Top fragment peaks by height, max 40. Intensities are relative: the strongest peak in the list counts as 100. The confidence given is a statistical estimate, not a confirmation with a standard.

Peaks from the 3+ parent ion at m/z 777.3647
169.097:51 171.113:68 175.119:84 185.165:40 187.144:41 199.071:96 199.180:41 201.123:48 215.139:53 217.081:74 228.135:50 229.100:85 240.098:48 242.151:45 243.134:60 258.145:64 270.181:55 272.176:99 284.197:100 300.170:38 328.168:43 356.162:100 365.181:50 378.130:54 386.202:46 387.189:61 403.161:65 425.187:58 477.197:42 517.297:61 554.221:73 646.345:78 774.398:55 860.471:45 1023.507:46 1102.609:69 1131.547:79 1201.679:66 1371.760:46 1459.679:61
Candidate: C(pyrocam)IVSEWIAEQGNWQEIQEK (prob. 0.40)
Neutral mass: 2329.072 Da
Matched peaks: 517.297 is y(4) | 646.345 is y(5) +E | 774.398 is y(6) +Q | 1131.547 is y(9) +GNW | 1459.679 is y(12) +AEQ | 356.162 is b(3) +C(pyrocam)IV | 258.145 is y(2)-H2O | 386.202 is y(3)-H2O | 387.189 is y(3)-NH3 | 425.187 is b(4)-H2O | 554.221 is b(5)-H2O | 229.100 is a(2) | 328.168 is a(3) | 403.161 is internal SEW

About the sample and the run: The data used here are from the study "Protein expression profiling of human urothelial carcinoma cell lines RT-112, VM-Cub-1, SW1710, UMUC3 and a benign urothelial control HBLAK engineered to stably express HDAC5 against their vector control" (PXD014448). organism=Homo sapiens. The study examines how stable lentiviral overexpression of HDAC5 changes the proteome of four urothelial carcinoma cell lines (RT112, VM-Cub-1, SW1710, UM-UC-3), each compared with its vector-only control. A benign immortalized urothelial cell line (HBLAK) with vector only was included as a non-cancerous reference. Experimental condition: strain: SW1710; material: cultured cells; genotype: empty vector control; health: urothelial carcinoma; medium: DMEM GlutaMAX with 10% fetal calf serum. The sample was digested using trypsin. Data were collected with HCD fragmentation on Q Exactive.